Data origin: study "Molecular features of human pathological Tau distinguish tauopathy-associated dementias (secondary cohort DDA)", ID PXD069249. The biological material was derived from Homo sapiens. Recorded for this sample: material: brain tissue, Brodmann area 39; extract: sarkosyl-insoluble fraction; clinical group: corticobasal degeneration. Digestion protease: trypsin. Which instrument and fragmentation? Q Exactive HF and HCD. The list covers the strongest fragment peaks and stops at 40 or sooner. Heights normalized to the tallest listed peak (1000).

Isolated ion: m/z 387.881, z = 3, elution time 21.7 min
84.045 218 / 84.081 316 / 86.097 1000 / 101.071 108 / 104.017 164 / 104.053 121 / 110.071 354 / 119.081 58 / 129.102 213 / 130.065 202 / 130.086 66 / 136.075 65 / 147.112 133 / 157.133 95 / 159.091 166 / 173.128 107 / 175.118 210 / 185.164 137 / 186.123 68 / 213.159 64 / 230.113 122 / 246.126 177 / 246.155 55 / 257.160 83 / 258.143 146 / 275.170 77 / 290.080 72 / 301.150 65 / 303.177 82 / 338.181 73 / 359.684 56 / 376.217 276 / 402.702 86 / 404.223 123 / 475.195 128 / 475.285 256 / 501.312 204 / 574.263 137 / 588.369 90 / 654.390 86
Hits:
1. GKDCAVIVTQK (near certain)
Molecular formula: C49H88N14O16S; Calculated mass: 1160.6223 Da; Matched intensity: 55%; Bonds covered: 8 of 10; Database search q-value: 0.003; Source protein: Proteasome subunit alpha type-6 (PSMA6, P60900); Residues: 44-54; Measured neutral mass: 1160.621 Da; Stretches of unproven order: G1-K2, C4-A5
Marked peaks:
84.045 → Imm-Q-17
84.081 → Imm-K-17
86.097 → Imm-L/I
101.071 → Imm-Q
129.102 → y1-18
130.086 → y1-17
147.112 → y1
186.123 → b2
257.160 → y2-18
258.143 → y2-17
275.170 → y2
290.080 → internal DCA
301.150 → b3
376.217 → y3
475.195 → b5
475.285 → y4
574.263 → b6
588.369 → y5